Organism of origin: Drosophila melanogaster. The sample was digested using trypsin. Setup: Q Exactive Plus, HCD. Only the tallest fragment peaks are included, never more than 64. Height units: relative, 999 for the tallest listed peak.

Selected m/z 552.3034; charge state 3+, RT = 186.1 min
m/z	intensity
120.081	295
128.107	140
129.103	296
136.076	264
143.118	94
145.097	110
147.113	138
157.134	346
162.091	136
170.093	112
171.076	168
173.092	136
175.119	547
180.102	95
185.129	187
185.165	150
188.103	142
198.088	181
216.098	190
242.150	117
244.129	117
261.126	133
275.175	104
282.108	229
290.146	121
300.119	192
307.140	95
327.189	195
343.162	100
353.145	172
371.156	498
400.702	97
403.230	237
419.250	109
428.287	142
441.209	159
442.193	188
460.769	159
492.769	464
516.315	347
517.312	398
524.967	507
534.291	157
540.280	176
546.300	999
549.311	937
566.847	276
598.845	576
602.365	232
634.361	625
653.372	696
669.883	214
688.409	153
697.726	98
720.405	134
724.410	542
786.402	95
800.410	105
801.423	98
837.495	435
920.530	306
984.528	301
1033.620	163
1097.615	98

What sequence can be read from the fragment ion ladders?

Since the precursor at m/z 552.3034 has charge 3+, its neutral mass is 1653.888 Da.

y series, C-terminal end first, starting from the mass of water plus a proton (19.018):
y1 175.119: +156.101 = R
y2 290.146: +115.027 = D
y3 403.230: +113.084 = L/I
y4 516.315: +113.085 = L/I
y5 653.372: +137.057 = H
y6 724.410: +71.038 = A
y7 837.495: +113.085 = L/I
y8 984.528: +147.033 = M(+15.99)
y9 1097.615: +113.087 = L/I
What remains between the final y ion and the whole peptide (MH+)? 557.28 = an unresolved gap

Combined: [gap 557.28]LM[+15.9949]LAHLLDR. These steps give only the mass of each gap. L stands for leucine or isoleucine, which have the same mass.

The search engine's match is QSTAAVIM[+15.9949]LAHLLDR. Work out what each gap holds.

Gap 557.28 -> QSTAAV (557.281)
The whole peptide comes to 1653.887 Da, against 1653.888 measured.

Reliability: almost certain
Annotation: parent-H2O 3+ at 546.30, y9 2+ at 549.31, y5 at 653.37, y11 2+ at 634.36, y10 2+ at 598.85, y1 at 175.12, y6 at 724.41, b4-NH3 at 371.16, y8 2+ at 492.77, y7 at 837.50, y9-CH4SO 2+ at 517.31, y4 at 516.32, internal LA-CO at 157.13, y8-CH4SO at 920.53, y8 at 984.53, y10-CH4SO 2+ at 566.85, y3 at 403.23, y11-CH4SO 2+ at 602.37, y12 2+ at 669.88, y5 2+ at 327.19, b3-NH3 at 300.12, b2 at 216.10, b5-NH3 at 442.19, internal LA at 185.13, b2-H2O at 198.09, b6-H2O at 540.28, y9-CH4SO at 1033.62, b5-H2O at 441.21, y8-CH4SO 2+ at 460.77, y13-CH4SO 2+ at 688.41, a2 at 188.10, internal TA at 173.09, y13 2+ at 720.41, internal IM[+15.9949] at 261.13, y2 at 290.15, internal AAV at 242.15, internal TAA at 244.13, internal TA-CO at 145.10, y7 2+ at 419.25, y9 at 1097.62